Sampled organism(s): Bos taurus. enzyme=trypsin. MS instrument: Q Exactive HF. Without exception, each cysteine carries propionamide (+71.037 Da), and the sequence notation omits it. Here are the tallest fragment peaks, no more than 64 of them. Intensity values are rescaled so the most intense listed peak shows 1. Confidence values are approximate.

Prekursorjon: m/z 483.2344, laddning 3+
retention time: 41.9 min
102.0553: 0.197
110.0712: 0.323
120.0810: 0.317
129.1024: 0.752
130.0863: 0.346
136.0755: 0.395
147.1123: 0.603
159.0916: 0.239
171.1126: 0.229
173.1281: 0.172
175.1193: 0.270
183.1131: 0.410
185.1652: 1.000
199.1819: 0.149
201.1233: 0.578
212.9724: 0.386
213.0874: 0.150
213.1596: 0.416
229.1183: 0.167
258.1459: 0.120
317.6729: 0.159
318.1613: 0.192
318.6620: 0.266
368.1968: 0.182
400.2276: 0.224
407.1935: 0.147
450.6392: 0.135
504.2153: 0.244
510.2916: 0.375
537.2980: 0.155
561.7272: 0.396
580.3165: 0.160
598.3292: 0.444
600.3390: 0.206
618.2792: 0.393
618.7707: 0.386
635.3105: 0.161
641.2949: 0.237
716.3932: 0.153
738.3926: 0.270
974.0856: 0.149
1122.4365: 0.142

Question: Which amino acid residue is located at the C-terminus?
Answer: K (lysine).

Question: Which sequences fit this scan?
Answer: VLLDNDHYAMEK - 0.99

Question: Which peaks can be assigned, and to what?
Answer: 102.0553 imm E, 110.0712 imm H, 129.1024 y1-H2O+, 130.0863 y1-NH3+, 136.0755 imm Y, 147.1123 y1+, 185.1652 a2+, 213.1596 b2+, 258.1459 y2-H2O+, 407.1935 y3+, 504.2153 y8++, 537.2980 b5-H2O+, 561.7272 y9++, 641.2949 y5+, 1122.4365 y9+